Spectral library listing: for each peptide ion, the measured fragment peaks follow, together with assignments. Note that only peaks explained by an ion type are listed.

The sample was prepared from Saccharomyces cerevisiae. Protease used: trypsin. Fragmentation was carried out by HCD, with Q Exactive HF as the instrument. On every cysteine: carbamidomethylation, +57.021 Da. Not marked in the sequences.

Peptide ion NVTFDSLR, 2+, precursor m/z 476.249
* (72.08, 469) imm V
* (74.06, 97) imm T
* (86.10, 158) imm L/I
* (87.06, 58) a1
* (88.04, 186) imm D
* (112.09, 29) imm R-NH3
* (120.08, 109) imm F
* (158.09, 57) y1-NH3
* (173.13, 52) VT-CO internal
* (175.12, 266) y1
* (186.12, 999) a2
* (197.09, 31) b2-NH3
* (201.12, 44) VT internal
* (214.12, 136) b2
* (221.13, 76) TF-CO internal
* (249.12, 37) TF internal
* (263.10, 16) FD internal
* (271.18, 38) y2-NH3
* (288.20, 32) y2
* (297.15, 21) b3-H2O
* (298.14, 40) b3-NH3
* (315.17, 30) b3
* (350.14, 28) FDS internal
* (358.21, 22) y3-NH3
* (364.15, 35) TFD internal
* (375.24, 339) y3
* (451.18, 25) TFDS internal
* (473.23, 33) y4-NH3
* (490.26, 148) y4
* (637.33, 194) y5
* (720.37, 18) y6-H2O
* (721.36, 27) y6-NH3
* (738.38, 537) y6
P(correct): 99%

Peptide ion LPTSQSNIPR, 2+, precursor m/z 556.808
* (84.05, 145) imm Q-NH3
* (86.10, 999) imm L/I
* (101.07, 162) imm Q
* (175.12, 266) y1
* (183.15, 164) a2
* (211.14, 218) b2
* (255.15, 146) y2-NH3
* (272.17, 340) y2
* (294.18, 248) b3-H2O
* (385.26, 107) y3
* (499.29, 91) y4
* (500.27, 140) y9²⁺
* (586.33, 353) y5
* (714.38, 173) y6
* (801.42, 642) y7
* (902.47, 732) y8
* (999.51, 199) y9
P(correct): 99%